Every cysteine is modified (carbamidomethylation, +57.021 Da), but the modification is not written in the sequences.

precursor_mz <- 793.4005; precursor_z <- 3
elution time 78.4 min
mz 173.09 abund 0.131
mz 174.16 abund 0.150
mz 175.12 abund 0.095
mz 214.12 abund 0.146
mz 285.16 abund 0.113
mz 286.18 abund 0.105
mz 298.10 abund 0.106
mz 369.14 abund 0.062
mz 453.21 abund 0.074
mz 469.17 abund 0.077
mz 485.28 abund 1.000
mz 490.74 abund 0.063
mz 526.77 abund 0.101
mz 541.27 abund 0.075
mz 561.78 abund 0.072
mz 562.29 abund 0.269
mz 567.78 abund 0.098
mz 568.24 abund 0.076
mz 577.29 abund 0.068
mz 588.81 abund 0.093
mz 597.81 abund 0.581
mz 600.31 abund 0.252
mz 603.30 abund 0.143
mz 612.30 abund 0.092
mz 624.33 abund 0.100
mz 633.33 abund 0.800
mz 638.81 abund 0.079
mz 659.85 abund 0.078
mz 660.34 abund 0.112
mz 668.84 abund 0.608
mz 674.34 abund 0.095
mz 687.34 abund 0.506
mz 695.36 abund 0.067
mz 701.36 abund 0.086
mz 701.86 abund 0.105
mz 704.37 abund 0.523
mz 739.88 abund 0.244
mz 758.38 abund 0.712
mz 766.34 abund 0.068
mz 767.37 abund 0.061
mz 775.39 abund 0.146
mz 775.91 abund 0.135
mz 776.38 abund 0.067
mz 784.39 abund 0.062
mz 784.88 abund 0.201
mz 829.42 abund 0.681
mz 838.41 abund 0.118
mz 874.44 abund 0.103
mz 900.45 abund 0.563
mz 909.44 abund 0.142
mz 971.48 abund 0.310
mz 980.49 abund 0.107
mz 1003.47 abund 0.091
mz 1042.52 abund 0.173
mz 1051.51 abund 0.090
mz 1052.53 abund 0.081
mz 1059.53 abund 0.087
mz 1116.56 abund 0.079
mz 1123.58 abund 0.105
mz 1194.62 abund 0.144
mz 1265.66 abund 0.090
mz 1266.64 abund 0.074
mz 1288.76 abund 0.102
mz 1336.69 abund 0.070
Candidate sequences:
1. TALPDRPETAAAAAAAAAASDPAAAR: 99%
PTMs: none
Explained intensity: 74%
Backbone bonds with an ion: 15 of 25
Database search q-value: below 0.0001
Measured neutral mass: 2377.180 Da
Order not shown by the fragments: T1-A2, P4-A10, P22-A25
Peak assignments:
- 175.12: y1
- 485.28: y5
- 600.31: y6
- 687.34: y7
- 758.38: y8
- 829.42: y9
- 900.45: y10
- 971.48: y11
- 1042.52: y12
- 173.09: b2
- 286.18: b3
- 1052.53: b10
- 526.77: b10++
- 1123.58: b11
- 562.29: b11++
- 1194.62: b12
- 597.81: b12++
- 1265.66: b13
- 633.33: b13++
- 1336.69: b14
- 668.84: b14++
- 704.37: b15++
- 739.88: b16++
- 775.39: b17++
- 588.81: b12-H2O++
- 624.33: b13-H2O++
- 659.85: b14-H2O++
- 660.34: b14-NH3++
- 695.36: b15-H2O++
- 214.12: internal-AAA
- 285.16: internal-AAAA

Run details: The sample is from Cricetulus griseus. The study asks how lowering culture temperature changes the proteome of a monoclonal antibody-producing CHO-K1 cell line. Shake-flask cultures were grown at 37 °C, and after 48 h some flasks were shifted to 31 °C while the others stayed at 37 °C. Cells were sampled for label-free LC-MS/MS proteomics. Conditions of this sample: strain: CHO-K1 (monoclonal antibody producing); material: cells; medium: SFM-II; treatment: temperature shift to 31 °C. The proteins had been digested by trypsin. Instrument: Orbitrap Eclipse; fragmentation: HCD.